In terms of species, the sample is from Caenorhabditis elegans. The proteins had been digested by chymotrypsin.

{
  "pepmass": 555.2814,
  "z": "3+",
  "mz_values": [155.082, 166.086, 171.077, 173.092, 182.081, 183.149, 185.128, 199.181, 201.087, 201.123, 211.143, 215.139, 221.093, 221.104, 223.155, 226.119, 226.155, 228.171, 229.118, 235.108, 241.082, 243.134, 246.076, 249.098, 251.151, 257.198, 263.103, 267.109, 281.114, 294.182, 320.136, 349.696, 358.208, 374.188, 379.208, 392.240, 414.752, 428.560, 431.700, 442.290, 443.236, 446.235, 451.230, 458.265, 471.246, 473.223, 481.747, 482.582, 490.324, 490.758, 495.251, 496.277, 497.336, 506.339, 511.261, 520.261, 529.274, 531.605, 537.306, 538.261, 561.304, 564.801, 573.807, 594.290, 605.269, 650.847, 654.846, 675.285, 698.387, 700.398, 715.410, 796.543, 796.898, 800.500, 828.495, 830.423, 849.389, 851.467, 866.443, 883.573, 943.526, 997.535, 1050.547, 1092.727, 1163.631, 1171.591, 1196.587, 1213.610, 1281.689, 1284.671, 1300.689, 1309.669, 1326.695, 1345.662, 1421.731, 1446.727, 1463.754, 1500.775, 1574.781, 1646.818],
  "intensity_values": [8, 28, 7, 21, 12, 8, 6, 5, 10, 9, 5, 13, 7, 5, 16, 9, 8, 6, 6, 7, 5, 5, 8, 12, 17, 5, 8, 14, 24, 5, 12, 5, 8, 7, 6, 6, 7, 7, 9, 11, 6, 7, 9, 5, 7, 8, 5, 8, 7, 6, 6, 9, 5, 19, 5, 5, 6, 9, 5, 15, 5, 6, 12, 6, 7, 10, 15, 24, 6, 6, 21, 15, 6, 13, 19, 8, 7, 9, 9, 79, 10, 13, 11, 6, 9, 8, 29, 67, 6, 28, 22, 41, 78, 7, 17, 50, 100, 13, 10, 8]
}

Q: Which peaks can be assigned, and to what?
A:
182.081: y1 +Y
997.535: y7
1213.610: y9 +SE
1326.695: y10 +L
1463.754: y11 +H
796.898: y12^2 +E
531.605: y12^3
201.087: b2 +AE
451.230: b4 +HL
226.119: b4^2
538.261: b5 +S
851.467: y6-NH3
490.758: y7-NH3^2
1196.587: y9-NH3
1309.669: y10-NH3
654.846: y10-H2O^2
1446.727: y11-NH3
1574.781: y12-H2O
320.136: b3-H2O
173.092: a2

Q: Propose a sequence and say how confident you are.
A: AEHLSEEARRRFY, 99%